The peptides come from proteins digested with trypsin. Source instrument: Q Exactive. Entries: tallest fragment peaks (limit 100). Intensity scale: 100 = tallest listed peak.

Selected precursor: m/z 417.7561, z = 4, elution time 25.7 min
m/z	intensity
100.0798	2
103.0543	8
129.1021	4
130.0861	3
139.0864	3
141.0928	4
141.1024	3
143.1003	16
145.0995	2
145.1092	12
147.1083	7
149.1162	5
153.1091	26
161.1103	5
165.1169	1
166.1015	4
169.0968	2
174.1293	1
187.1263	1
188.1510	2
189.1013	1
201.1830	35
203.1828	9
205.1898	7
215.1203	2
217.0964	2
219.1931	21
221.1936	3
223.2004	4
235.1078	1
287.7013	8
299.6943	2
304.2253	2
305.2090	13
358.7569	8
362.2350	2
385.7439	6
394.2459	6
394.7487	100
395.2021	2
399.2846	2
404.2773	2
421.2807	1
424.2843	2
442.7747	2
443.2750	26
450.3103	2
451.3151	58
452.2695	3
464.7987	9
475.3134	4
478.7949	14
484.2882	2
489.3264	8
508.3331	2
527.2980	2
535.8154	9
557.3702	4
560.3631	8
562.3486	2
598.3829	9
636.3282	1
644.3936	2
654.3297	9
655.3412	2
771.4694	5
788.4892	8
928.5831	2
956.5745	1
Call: (+304.21)-LRVDPANFK(+304.21)
Est. probability: 99%
Also possible: -
Modifications: an iTRAQ 8-plex tag on the N-terminus and an iTRAQ 8-plex tag on K9
Calculated monoisotopic mass: 1666.9980 Da
Mass error: -1.6 ppm
Intensity explained: 50%
Cleavages seen: 6 of 8
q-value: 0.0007
Protein: Hemoglobin subunit alpha (Q8JH84)
Location: 93-101
Species: Ctenopharyngodon idella
Precursor neutral mass: 1666.995 Da
Order taken from the database: L1-R2, V3-D4
Fragment matches:
m/z 451.3151: y1 +K(+304.21)
m/z 598.3829: y2 +F
m/z 299.6943: y2^2
m/z 287.7013: b2^2 +(+304.21)-LR
m/z 788.4892: b4 +VD
m/z 394.7487: b4^2
m/z 443.2750: b5^2 +P
m/z 956.5745: b6 +A
m/z 478.7949: b6^2
m/z 535.8154: b7^2 +N
m/z 557.3702: b2-NH3
m/z 771.4694: b4-NH3
m/z 385.7439: b4-H2O^2
m/z 527.2980: b7-NH3^2
m/z 928.5831: a6
m/z 141.1024: internal PA-CO
m/z 169.0968: internal PA
m/z 305.2090: tag ion